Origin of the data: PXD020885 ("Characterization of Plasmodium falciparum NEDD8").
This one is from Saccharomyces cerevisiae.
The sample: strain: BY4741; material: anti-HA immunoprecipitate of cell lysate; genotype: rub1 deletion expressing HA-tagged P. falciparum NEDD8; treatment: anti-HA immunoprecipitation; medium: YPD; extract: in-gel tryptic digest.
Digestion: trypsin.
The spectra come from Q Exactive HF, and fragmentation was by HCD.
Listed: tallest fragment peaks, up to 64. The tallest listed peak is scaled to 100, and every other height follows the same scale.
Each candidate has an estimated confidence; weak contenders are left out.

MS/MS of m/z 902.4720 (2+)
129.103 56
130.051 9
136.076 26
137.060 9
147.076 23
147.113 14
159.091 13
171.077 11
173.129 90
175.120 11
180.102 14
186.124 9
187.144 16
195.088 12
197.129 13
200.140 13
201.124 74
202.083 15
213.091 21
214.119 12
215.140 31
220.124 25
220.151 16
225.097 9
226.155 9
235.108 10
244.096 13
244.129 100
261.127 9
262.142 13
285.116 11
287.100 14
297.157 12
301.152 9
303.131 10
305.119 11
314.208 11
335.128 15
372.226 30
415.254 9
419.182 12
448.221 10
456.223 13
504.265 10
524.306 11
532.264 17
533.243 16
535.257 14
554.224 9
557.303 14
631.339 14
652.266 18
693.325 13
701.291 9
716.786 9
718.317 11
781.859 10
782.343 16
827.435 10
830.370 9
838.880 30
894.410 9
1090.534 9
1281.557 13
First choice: SILTSNVFDGNVNAKPQ (confidence 99%)
Chemical formula: C78H126N22O27; Error: +7.3 ppm; Bonds covered: 8 of 16; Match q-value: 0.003; Protein's organism: Saccharomyces cerevisiae; Stretches of unproven order: S1-I2, S5-D9, G10-V12, N13-A14
Peak identities:
130.051	y1-NH3
147.076	y1
173.129	a2
201.124	b2
244.129	y2
287.100	int. DGN
301.152	int. SNV
303.131	int. TSN
314.208	b3
372.226	y3
415.254	b4
448.221	int. SNVF
557.303	y5
827.435	y8